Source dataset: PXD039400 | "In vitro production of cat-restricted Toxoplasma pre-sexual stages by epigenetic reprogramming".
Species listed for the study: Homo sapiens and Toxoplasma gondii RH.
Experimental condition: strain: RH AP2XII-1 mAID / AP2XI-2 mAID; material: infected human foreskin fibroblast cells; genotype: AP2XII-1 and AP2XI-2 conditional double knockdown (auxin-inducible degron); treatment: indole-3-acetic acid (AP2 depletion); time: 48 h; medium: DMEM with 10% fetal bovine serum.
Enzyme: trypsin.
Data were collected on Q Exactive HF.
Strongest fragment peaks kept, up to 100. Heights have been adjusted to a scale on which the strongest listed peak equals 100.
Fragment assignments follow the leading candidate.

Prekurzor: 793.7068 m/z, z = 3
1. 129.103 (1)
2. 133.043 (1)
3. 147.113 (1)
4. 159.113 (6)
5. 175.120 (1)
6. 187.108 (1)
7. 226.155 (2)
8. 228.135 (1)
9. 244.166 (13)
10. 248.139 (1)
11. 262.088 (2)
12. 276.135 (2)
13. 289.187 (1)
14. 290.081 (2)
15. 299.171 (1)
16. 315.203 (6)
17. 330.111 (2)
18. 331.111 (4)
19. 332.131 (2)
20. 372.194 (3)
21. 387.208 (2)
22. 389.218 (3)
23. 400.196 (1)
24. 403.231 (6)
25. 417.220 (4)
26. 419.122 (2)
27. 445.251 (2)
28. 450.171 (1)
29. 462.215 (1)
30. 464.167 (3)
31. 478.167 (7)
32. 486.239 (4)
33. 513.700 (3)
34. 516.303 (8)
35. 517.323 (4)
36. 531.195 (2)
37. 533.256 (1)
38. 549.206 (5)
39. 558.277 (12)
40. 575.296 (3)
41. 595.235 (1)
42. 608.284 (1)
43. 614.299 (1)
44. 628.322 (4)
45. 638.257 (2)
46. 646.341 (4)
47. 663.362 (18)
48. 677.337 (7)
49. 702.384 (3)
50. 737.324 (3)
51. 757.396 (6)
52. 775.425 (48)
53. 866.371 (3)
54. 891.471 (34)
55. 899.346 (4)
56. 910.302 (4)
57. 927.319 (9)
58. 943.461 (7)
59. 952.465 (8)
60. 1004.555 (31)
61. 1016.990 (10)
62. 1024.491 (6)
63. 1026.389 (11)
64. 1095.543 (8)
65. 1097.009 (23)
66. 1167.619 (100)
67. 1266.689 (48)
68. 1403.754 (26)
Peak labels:
mz,ion
133.043,immonium C(cam)
159.113,a(2)
175.120,y(1)
187.108,b(2)
262.088,internal C(cam)E-CO
290.081,internal C(cam)E
400.196,y(3)-NH3
417.220,y(3)
419.122,internal C(cam)EE
663.362,y(5)
702.384,y(11)^2+
757.396,y(12)-H2O^2+
891.471,y(7)
943.461,y(15)-H2O^2+
952.465,y(15)^2+
1004.555,y(8)
1016.990,y(16)^2+
1097.009,y(17)^2+
1167.619,y(9)
1266.689,y(10)
1403.754,y(11)
Ranking:
1) SVC(cam)EEENQHVYLVEFVNQR 0.99
Elemental formula: C102H155N29O35S
Monoisotopic mass: 2378.0961 Da
Precursor error: +1.0 ppm
Matched intensity: 60%
From protein: Ribosome assembly factor mrt4 (BN1205_079040, B6KAM6)
Protein positions: 37-55
Order not fixed by the main ion series: S1-V2, E5-Q8, V13-E14, F15-V16, N17-Q18